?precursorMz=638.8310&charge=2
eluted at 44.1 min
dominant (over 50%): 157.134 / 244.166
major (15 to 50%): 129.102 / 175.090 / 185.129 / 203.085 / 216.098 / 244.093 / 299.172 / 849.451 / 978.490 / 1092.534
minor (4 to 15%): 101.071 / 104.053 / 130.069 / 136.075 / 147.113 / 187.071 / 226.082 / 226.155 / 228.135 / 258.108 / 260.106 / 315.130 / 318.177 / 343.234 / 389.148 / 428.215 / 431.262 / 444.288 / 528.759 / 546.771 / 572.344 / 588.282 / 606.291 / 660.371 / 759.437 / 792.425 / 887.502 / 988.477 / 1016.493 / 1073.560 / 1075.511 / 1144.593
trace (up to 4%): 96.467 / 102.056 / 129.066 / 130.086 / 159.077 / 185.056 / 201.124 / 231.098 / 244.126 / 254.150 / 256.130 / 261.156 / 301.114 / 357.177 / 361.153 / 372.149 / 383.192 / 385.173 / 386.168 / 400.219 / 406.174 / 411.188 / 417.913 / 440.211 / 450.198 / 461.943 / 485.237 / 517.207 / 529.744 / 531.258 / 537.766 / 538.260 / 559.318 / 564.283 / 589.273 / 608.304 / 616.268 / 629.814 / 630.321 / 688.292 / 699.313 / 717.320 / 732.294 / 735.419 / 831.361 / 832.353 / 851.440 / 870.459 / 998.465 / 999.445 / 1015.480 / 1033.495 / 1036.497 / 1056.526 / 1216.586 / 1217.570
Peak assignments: 101.071 imm Q, 102.056 imm E, 129.102 y1-H2O, 130.086 y1-NH3, 136.075 imm Y, 147.113 y1, 157.134 a2, 159.077 EG-CO internal, 185.129 b2, 187.071 EG internal, 201.124 TV internal, 216.098 NE-CO internal, 226.082 NE-H2O internal, 226.155 y2-H2O, 228.135 LN internal, 244.093 NE internal, 244.166 y2, 299.172 b3, 301.114 NEG internal, 343.234 y3, 357.177 LNE internal, 400.219 a4, 406.174 GGYQ internal, 411.188 b4-NH3, 428.215 b4, 450.198 GYQT internal, 485.237 b5, 537.766 y10-H2O(2+), 538.260 y10-NH3(2+), 546.771 y10(2+), 572.344 y5, 630.321 prec-NH3(2+), 688.292 b7-NH3, 792.425 y7, 849.451 y8, 978.490 y9, 1015.480 b10-H2O, 1033.495 b10, 1075.511 y10-NH3, 1092.534 y10
Hits:
1. ALNEGGYQTVPK - secure, 99%
Theoretical neutral mass: 1275.6459 Da; Precursor mass error: +1.2 ppm; Intensity explained: 66%; Cleavages seen: 8 of 11; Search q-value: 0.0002; Protein match: Electron transfer flavoprotein-ubiquinone oxidoreductase (WBGene00092507, A0A2A6CDD8); Location: 346-357; Protein's organism: Pristionchus pacificus; Precursor neutral mass: 1275.647 Da

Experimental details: The study covers Caenorhabditis briggsae and Pristionchus pacificus. Sample details: material: whole animals (gravid adults); genotype: wild type; treatment: IgG control (rabbit IgG); time: adult; extract: immunoprecipitation. The proteins were cleaved with trypsin. The peptide ions were fragmented by HCD; the mass spectrometer was Q Exactive Plus.